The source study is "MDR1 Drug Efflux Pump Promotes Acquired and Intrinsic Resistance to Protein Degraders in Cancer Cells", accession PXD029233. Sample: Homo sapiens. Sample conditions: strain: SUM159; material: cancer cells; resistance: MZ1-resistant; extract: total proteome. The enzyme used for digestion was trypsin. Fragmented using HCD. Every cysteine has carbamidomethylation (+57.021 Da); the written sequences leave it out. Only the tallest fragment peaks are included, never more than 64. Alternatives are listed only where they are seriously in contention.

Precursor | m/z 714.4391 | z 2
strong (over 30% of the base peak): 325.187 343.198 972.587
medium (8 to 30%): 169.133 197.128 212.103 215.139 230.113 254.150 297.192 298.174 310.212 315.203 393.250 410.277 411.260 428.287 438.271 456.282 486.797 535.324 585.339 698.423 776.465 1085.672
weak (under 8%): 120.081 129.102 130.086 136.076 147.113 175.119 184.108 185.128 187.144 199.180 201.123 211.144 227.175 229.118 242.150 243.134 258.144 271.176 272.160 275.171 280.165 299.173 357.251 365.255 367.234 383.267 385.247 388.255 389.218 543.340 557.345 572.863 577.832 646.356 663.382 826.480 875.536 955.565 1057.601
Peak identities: 147.113 (y1), 275.171 (y2), 388.255 (y3), 535.324 (y4), 663.382 (y5), 776.465 (y6), 875.536 (y7), 438.271 (y7++), 972.587 (y8), 486.797 (y8++), 1085.672 (y9), 543.340 (y9++), 230.113 (b3), 343.198 (b4), 456.282 (b5), 129.102 (y1-H2O), 130.086 (y1-NH3), 258.144 (y2-NH3), 646.356 (y5-NH3), 955.565 (y8-NH3), 212.103 (b3-H2O), 325.187 (b4-H2O), 315.203 (a4), 428.287 (a5), 169.133 (internal PV-CO), 187.144 (internal TL-CO), 197.128 (internal PV), 199.180 (internal LL-CO), 211.144 (internal LP), 215.139 (internal TL), 227.175 (internal LL), 242.150 (internal IQ), 254.150 (internal GTL-H2O), 272.160 (internal GTL), 310.212 (internal LPV), 385.247 (internal GTLL), 389.218 (internal IQF), 585.339 (internal PVIQF), 698.423 (internal PVIQFL), 120.081 (immonium F)
Best match: AGTLLPVIQFLQK
Conf.: confident, 99%
Other possibilities: none found
Modifications: none
Formula: C68H114N16O17
Calculated mass: 1426.8548 Da
Precursor error: +6.2 ppm
Share of listed intensity explained: 77%
Bond coverage: 10 of 12
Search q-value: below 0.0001
Taxon: Homo sapiens
Order taken from the database: A1-T3